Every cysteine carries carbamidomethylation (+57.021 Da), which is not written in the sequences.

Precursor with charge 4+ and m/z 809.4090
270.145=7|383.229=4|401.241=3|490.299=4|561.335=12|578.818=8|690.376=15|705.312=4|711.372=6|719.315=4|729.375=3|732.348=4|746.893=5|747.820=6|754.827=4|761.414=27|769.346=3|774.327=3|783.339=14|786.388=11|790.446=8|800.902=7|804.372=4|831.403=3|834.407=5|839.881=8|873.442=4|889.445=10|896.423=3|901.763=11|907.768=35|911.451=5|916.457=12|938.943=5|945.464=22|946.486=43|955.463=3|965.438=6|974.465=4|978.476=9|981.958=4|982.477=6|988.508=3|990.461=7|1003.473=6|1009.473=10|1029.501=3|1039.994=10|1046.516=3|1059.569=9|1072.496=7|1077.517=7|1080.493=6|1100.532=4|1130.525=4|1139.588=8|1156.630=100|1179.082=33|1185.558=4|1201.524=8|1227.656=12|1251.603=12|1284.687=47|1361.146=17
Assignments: 490.299 [y4+], 561.335 [y5+ +A], 690.376 [y6+ +E], 761.414 [y7+ +A], 946.486 [y9+ +GQ], 1059.569 [y10+ +L], 1156.630 [y11+ +P], 578.818 [y11++], 1227.656 [y12+ +A], 1284.687 [y13+ +G], 711.372 [y14++ +H], 746.893 [y15++ +A], 916.457 [y18++ +SHD], 1009.473 [y20++ +AD], 1179.082 [y23++ +PNK], 786.388 [y23+++], 834.407 [y25+++ +GS], 1361.146 [y27++ +GY], 907.768 [y27+++], 945.464 [y28+++ +I], 401.241 [b4+], 1039.994 [b21++], 270.145 [b3-H2O+], 383.229 [b4-H2O+]
Best match: VSTLIGYGSPNKADSHDAHGAPLGQAEATLTR (very strong, 99%)
Formula: C138H220N42O48 | Calculated monoisotopic mass: 3233.6065 Da | Precursor neutral mass: 3233.607 Da

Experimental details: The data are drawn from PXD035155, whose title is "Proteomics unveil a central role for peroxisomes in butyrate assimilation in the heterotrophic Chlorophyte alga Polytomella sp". The sample under study is from Polytomella sp. SAG 198.80. The study asks which metabolic pathways let the non-photosynthetic green alga Polytomella sp. assimilate butyrate, a volatile fatty acid found in dark fermentation effluents. Cells were grown on acetate or butyrate at 1 gC/L, sampled in exponential phase and compared by label-free quantitative proteomics, with three biological replicates per carbon source. The sample: strain: SAG 198.80; material: cells; medium: HBP medium with butyrate (1 gC/L); time: exponential growth phase. Proteolysis: trypsin. The peptides were measured on Q Exactive HF.